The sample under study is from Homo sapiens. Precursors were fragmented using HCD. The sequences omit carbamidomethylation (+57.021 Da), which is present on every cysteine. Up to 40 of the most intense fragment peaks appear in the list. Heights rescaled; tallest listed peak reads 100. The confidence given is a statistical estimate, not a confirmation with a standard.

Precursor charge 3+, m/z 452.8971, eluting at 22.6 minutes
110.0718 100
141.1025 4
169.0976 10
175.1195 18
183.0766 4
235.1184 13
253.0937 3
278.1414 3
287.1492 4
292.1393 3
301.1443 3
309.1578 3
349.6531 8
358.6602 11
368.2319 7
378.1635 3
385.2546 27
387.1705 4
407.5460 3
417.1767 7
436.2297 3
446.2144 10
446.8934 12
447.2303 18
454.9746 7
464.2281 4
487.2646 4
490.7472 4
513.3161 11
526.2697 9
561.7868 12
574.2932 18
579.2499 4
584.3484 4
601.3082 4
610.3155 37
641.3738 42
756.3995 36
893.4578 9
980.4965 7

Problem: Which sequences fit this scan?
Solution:
1. HPAASHDGAQPLR (secure, 99%)

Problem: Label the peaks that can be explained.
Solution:
- y1, 175.1195
- y3, 385.2546
- y4, 513.3161
- y5, 584.3484
- y6, 641.3738
- y7, 756.3995
- y8, 893.4578
- y8++, 447.2303
- y9, 980.4965
- y9++, 490.7472
- y10++, 526.2697
- y11++, 561.7868
- y12++, 610.3155
- b2, 235.1184
- b5, 464.2281
- b6++, 301.1443
- b7++, 358.6602
- b8++, 387.1705
- y3-NH3, 368.2319
- y12-H2O++, 601.3082
- b5-H2O, 446.2144
- b6-H2O++, 292.1393
- b7-H2O++, 349.6531
- b8-H2O++, 378.1635
- a5, 436.2297
- precursor-H2O+++, 446.8934
- internal-PA-CO, 141.1025
- internal-PA, 169.0976
- internal-HD, 253.0937
- internal-PAASHD, 579.2499
- imm(H), 110.0718

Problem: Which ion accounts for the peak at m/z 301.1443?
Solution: The ion b6++ accounts for m/z 301.1443: the first 6 residues (HPAASH), charge 2+.